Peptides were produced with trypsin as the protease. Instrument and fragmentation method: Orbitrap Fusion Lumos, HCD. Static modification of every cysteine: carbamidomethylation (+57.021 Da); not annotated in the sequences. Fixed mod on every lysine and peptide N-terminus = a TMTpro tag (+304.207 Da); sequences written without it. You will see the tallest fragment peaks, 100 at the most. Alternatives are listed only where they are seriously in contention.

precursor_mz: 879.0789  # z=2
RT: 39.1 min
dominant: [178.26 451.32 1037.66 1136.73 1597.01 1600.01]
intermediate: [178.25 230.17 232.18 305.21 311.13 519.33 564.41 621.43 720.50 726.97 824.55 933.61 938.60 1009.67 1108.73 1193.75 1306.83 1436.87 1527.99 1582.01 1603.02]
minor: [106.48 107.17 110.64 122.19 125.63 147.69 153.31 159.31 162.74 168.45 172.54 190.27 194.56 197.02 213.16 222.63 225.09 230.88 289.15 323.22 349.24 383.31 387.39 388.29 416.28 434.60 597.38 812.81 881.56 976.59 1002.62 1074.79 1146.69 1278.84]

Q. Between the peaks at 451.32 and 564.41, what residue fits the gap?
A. The step is 113.09; leucine or isoleucine (L/I) has residue mass 113.08 and matches it.

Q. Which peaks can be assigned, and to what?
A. y1 at 451.32; y2 at 564.41; y3 at 621.43; y4 at 720.50; y7 at 933.61; b2 at 824.55; b3 at 881.56; b4 at 938.60; b5 at 1037.66; b5++ at 519.33; b6 at 1136.73; b7 at 1193.75; b7++ at 597.38; b8 at 1306.83; a5 at 1009.67; a6 at 1108.73; a8 at 1278.84; whole tag at 305.21

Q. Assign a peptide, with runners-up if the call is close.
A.
#1 SKGGVVGIK, probability 99%

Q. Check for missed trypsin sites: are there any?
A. The sequence shows 1: after K2.